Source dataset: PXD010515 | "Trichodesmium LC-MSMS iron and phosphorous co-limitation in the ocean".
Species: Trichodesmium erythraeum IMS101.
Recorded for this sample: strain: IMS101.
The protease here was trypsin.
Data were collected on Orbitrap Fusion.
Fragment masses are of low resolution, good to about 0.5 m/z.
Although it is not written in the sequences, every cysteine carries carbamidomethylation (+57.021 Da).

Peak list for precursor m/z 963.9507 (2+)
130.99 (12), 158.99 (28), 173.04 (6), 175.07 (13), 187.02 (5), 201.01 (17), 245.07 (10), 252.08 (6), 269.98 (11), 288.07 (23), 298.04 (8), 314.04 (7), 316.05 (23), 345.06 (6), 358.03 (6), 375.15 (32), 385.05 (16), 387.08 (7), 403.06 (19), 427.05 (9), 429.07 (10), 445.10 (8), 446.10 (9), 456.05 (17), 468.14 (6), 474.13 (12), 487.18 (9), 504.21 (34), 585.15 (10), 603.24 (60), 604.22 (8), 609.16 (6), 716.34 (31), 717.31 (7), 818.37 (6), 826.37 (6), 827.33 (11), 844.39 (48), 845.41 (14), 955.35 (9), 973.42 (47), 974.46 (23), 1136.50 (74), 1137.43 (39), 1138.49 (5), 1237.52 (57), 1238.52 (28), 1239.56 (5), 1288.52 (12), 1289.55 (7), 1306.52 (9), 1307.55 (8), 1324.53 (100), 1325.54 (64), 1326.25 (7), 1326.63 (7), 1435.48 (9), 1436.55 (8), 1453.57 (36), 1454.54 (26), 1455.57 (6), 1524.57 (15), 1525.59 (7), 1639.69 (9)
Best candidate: SAEDAESTYEQIVESIR (99%)
Mods: none
Backbone bonds with an ion: 14 of 16
Source protein: UPF0367 protein Tery_1229 (Tery_1229, Q116J4)
Peak labels: 130.99 -> a2; 158.99 -> b2; 175.07 -> y1; 269.98 -> b3-H2O; 288.07 -> b3 or y2; 358.03 -> y3-NH3; 375.15 -> y3; 385.05 -> b4-H2O; 403.06 -> b4; 446.10 -> a5; 456.05 -> b5-H2O; 474.13 -> b5; 487.18 -> y4-NH3 or y8^2+; 504.21 -> y4; 585.15 -> b6-H2O; 603.24 -> y5; 604.22 -> y5 isotope; 716.34 -> y6; 717.31 -> y6 isotope; 826.37 -> y7-H2O; 827.33 -> y7-NH3; 844.39 -> y7; 845.41 -> y7 isotope; 973.42 -> y8; 974.46 -> y8 isotope; 1136.50 -> y9; 1137.43 -> y9 isotope; 1237.52 -> y10; 1238.52 -> y10 isotope; 1306.52 -> b12-H2O or y11-H2O; 1324.53 -> y11; 1325.54 -> y11 isotope; 1453.57 -> y12; 1454.54 -> y12 isotope; 1524.57 -> y13; 1525.59 -> y13 isotope; 1639.69 -> y14